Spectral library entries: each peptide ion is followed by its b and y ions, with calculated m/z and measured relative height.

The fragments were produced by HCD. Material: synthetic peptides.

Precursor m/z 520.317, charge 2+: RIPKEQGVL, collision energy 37
132.1019: 12 "y_1"
231.1703: 12 "y_2"
270.1924: 100 "b_2"
312.6950: 12 "b_5^2"
367.2452: 9 "b_3"
376.7243: 17 "b_6^2"
405.2350: 24 "b_7^2"
454.7693: 21 "b_8^2"
495.3402: 36 "b_4"
624.3828: 28 "b_5"
752.4413: 22 "b_6"
770.4407: 9 "y_7"
809.4628: 23 "b_7"

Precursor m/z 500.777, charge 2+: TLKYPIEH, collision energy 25
156.0768: 59 "y_1"
215.1390: 31 "b_2"
285.1194: 16 "y_2"
343.2340: 12 "b_3"
393.7109: 100 "y_6^2"
398.2034: 3 "y_3"
450.2529: 16 "y_7^2"
495.2562: 64 "y_4"
506.2973: 32 "b_4"
603.3501: 2 "b_5"
658.3195: 58 "y_5"
716.4341: 5 "b_6"
786.4145: 53 "y_6"
845.4767: 16 "b_7"
899.4985: 1 "y_7"

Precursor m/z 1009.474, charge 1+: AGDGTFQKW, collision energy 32
129.0659: 6 "b_2"
205.0972: 9 "y_1"
244.0928: 11 "b_3"
301.1143: 12 "b_4"
333.1921: 100 "y_2"
402.1619: 49 "b_5"
461.2507: 36 "y_3"
549.2303: 56 "b_6"
608.3191: 27 "y_4"
677.2889: 48 "b_7"
709.3668: 9 "y_5"
766.3882: 31 "y_6"
805.3839: 32 "b_8"

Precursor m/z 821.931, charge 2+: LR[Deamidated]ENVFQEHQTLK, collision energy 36
147.1128: 38 "y_1"
260.1969: 7 "y_2"
271.1765: 36 "b_2"
361.2445: 19 "y_3"
489.3031: 21 "y_4"
515.7695: 7 "y_8^2"
626.3621: 55 "y_5"
686.8464: 9 "y_11^2"
755.4046: 29 "y_6"
883.4632: 40 "y_7"
1030.5316: 100 "y_8"
1129.6000: 25 "y_9"
1243.6429: 18 "y_10"
1372.6855: 35 "y_11"

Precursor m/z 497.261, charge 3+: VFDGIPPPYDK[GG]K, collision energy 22
147.1128: 2 "y_1"
247.1441: 7 "b_2"
362.1711: 2 "b_3"
382.7005: 2 "y_5^2"
389.2507: 3 "y_2"
419.1925: 5 "b_4"
431.2269: 11 "y_6^2"
479.7533: 100 "y_7^2"
504.2776: 14 "y_3"
532.2766: 22 "b_5"
622.3195: 2 "y_10^2"
629.3293: 14 "b_6"
667.3409: 8 "y_4"
695.8537: 2 "y_11^2"
726.3821: 2 "b_7"
764.3937: 37 "y_5"
861.4465: 14 "y_6"
958.4993: 11 "y_7"

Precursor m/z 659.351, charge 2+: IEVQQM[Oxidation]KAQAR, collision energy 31
175.1190: 12 "y_1"
243.1339: 68 "b_2"
246.1561: 11 "y_2"
342.2024: 20 "b_3"
374.2146: 18 "y_3"
424.7240: 6 "y_7^2"
445.2518: 24 "y_4"
470.2609: 7 "b_4"
488.7533: 19 "y_8^2"
538.2875: 100 "y_9^2"
573.3467: 19 "y_5"
602.8088: 32 "y_10^2"
720.3821: 23 "y_6"
848.4407: 38 "y_7"
976.4993: 24 "y_8"
1075.5677: 19 "y_9"

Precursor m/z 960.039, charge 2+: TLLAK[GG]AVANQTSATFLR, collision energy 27
175.1190: 11 "y_1"
215.1390: 12 "b_2"
328.2231: 15 "b_3"
399.2602: 11 "b_4"
435.2714: 11 "y_3"
641.3981: 23 "b_5"
694.3882: 15 "y_6"
712.4352: 24 "b_6"
760.9126: 20 "y_13^2"
795.4359: 23 "y_7"
796.4312: 31 "y_14^2"
811.5036: 21 "b_7"
852.9732: 23 "y_15^2"
923.4945: 21 "y_8"
1037.5375: 42 "y_9"
1108.5746: 100 "y_10"
1207.6429: 59 "y_11"
1278.6801: 74 "y_12"
1591.8551: 13 "y_14"

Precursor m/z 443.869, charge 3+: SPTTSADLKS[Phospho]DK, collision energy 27
147.1128: 39 "y_1"
185.0921: 79 "b_2"
262.1397: 11 "y_2"
335.6622: 100 "y_5^2"
387.1874: 15 "b_4"
522.7341: 19 "y_9^2"
557.2331: 13 "y_4"
660.2835: 19 "b_7"
785.3441: 10 "y_6"
943.4132: 11 "y_8"